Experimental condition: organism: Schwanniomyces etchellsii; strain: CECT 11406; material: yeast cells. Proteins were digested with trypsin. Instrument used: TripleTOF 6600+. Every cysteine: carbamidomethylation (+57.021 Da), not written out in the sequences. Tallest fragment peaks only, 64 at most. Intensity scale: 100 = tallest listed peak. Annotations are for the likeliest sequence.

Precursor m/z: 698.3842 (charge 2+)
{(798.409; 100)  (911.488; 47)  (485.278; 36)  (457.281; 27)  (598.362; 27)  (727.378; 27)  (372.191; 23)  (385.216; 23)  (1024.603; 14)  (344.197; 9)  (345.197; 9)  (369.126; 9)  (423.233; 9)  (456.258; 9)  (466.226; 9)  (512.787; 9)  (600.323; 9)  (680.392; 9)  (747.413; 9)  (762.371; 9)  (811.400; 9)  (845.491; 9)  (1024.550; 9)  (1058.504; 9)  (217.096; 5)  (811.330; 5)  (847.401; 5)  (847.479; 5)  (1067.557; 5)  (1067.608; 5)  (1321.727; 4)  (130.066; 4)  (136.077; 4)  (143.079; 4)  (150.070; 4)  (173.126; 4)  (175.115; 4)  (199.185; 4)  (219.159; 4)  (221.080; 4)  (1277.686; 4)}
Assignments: y(3) (385.216); y(6) (727.378); y(7) (798.409); y(8) (911.488); y(8)^2 (456.258); y(9)^2 (512.787); b(3) (372.191); b(4) (485.278); b(5) (598.362); a(3) (344.197); a(4) (457.281)
Peptide: (pyro)-QFIIIANDITHK
Assignment confidence: very likely, 90%
Modifications: cyclisation to pyroglutamate on the N-terminus; Formula: C65H102N16O18; Calculated mass: 1394.7558 Da; Error: -1.4 ppm; Explained intensity: 64%; Observed mass: 1394.754 Da; Residues whose order the peaks leave open: Q1-I3, N7-I9, T10-K12